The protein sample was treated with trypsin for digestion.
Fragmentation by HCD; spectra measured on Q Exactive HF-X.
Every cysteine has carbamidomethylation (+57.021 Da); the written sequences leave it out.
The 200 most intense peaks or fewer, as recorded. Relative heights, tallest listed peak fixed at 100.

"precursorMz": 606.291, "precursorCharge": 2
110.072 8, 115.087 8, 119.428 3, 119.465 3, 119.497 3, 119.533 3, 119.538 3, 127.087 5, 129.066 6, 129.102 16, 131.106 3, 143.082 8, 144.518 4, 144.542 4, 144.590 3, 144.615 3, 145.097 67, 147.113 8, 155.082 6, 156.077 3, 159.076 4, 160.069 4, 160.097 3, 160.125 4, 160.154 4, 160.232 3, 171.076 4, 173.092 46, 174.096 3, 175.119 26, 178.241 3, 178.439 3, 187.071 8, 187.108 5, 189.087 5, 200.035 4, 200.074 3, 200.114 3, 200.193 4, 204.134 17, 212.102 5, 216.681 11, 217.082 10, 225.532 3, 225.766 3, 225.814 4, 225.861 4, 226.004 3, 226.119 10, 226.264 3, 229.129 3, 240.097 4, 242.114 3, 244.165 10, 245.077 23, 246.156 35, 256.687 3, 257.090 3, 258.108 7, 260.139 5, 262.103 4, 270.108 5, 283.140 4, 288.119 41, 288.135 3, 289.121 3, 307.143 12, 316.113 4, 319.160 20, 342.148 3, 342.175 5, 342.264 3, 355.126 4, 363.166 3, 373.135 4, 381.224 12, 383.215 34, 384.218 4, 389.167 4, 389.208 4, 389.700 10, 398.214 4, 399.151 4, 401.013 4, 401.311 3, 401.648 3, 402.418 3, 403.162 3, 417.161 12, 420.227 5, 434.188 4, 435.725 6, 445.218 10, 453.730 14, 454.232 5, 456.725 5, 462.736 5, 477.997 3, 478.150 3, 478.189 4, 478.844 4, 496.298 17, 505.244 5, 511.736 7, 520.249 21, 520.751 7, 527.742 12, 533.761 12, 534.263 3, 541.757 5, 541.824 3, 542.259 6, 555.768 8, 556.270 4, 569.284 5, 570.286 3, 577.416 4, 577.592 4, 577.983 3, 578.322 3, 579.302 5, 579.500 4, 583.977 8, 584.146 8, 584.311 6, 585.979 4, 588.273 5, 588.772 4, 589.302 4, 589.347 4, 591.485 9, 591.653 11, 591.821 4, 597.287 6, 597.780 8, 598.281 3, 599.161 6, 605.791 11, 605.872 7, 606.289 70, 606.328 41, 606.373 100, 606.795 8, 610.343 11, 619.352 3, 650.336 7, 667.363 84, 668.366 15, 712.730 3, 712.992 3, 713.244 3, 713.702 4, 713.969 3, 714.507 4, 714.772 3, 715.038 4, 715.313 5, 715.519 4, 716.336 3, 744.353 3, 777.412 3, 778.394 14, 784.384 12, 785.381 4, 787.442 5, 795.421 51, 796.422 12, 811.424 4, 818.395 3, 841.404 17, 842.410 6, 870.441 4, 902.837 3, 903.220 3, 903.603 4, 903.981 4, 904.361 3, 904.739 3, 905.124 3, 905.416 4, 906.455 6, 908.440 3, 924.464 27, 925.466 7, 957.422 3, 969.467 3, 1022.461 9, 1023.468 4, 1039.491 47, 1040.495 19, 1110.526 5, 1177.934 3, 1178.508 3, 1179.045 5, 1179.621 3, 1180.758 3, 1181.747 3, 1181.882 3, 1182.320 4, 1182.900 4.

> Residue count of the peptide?
It has 11 residues.

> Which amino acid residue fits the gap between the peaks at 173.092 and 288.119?
The two peaks differ by 115.027; this matches aspartate (D), residue mass 115.027.

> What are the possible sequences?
{"TADEQGNLHAR": "99%"}

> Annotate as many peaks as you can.
imm H = 110.07; a2+ = 145.10; b2-H2O+ = 155.08; internal AD-CO = 159.08; b2+ = 173.09; b2+ M+1 = 174.10; y1+ = 175.12; internal AD = 187.07; internal DE-CO = 217.08; y2-NH3+ = 229.13; internal EQ-H2O = 240.10; internal DE = 245.08; y2+ = 246.16; internal EQ = 258.11; b3-H2O+ = 270.11; b3+ = 288.12; b3+ M+1 = 289.12; internal ADE = 316.11; internal DEQ-H2O = 355.13; internal DEQ = 373.14; y3+ = 383.22; y3+ M+1 = 384.22; a4+ = 389.17; y7-NH3++ = 389.70; y7++ = 398.21; b4-H2O+ = 399.15; b4+ = 417.16; y8-H2O++ = 453.73; y8-H2O++ M+1 = 454.23; y8++ = 462.74; y4+ = 496.30; y9-NH3++ = 511.74; y9++ = 520.25; y9++ M+1 = 520.75; y10++ = 555.77; y10++ M+1 = 556.27; precursor-H2O++ = 597.29; precursor-NH3++ = 597.78; precursor-NH3++ M+1 = 598.28; precursor++ = 606.29; precursor++ M+1 = 606.80; y5+ = 610.34; y6-NH3+ = 650.34; y6+ = 667.36; y6+ M+1 = 668.37; y7-NH3+ = 778.39; y7+ = 795.42; y7+ M+1 = 796.42; y8-H2O+ = 906.46; y8+ = 924.46; y8+ M+1 = 925.47; y9-NH3+ = 1022.46; y9-NH3+ M+1 = 1023.47; y9+ = 1039.49; y9+ M+1 = 1040.50; y10+ = 1110.53

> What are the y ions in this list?
y1, y2, y3, y4, y5, y6, y7, y8, y9 and y10.

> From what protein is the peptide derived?
CAATT-binding transcription factor/60S ribosomal subunit biogenesis protein (A0A0F7SGL5), residues 486 to 496.

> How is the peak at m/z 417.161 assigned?
m/z 417.161 is assigned as b4+, that is, the first 4 residues (TADE), charge 1+.